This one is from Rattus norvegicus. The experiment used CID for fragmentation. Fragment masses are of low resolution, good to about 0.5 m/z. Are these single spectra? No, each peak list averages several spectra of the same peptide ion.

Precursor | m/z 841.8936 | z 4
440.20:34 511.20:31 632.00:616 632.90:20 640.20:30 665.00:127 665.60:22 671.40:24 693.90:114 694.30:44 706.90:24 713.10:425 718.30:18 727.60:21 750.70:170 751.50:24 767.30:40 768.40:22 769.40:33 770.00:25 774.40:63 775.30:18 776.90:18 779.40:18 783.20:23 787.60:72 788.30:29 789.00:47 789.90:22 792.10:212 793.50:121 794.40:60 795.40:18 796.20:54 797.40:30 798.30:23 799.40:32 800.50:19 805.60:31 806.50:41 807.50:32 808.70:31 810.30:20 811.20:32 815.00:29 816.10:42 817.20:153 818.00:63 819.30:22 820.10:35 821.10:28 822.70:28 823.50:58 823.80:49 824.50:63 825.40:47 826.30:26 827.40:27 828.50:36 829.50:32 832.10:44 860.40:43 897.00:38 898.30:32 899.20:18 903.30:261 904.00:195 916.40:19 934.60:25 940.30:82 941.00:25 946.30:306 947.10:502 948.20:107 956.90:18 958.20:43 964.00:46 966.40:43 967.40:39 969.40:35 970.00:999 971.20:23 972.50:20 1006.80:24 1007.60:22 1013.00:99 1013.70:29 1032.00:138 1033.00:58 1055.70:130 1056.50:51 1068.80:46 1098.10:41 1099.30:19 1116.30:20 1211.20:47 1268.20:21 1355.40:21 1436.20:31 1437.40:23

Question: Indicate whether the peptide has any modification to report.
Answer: No, nothing to report.

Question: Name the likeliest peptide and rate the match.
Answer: EAAGEAEEEAELGSVPGGERPAGEGQGEPSSRPK (0.99)

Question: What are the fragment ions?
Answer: 440.20 = b5-H2O | 632.00 = y19³⁺ | 665.00 = y20³⁺ | 671.40 = y6 | 693.90 = y21³⁺ | 713.10 = y22³⁺ | 750.70 = y23³⁺ | 793.50 = y24³⁺ | 817.20 = y25³⁺ | 903.30 = y27³⁺ | 916.40 = b9 | 940.30 = y28-H2O³⁺ | 946.30 = y28³⁺ | 947.10 = y19²⁺ | 969.40 = b10-H2O | 970.00 = y29³⁺ | 1013.00 = y30³⁺ | 1032.00 = y31³⁺ | 1055.70 = y32³⁺

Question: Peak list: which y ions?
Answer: y6, y19, y20, y21, y22, y23, y24, y25, y27, y28, y29, y30, y31 and y32.

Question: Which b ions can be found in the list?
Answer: b9.

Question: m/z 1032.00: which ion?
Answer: m/z 1032.00 is labelled y31³⁺, which refers to the last 31 residues (GEAEEEAELGSVPGGERPAGEGQGEPSSRPK), charge 3+.

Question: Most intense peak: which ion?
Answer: At m/z 970.00: y29³⁺, corresponding to the last 29 residues (AEEEAELGSVPGGERPAGEGQGEPSSRPK), charge 3+.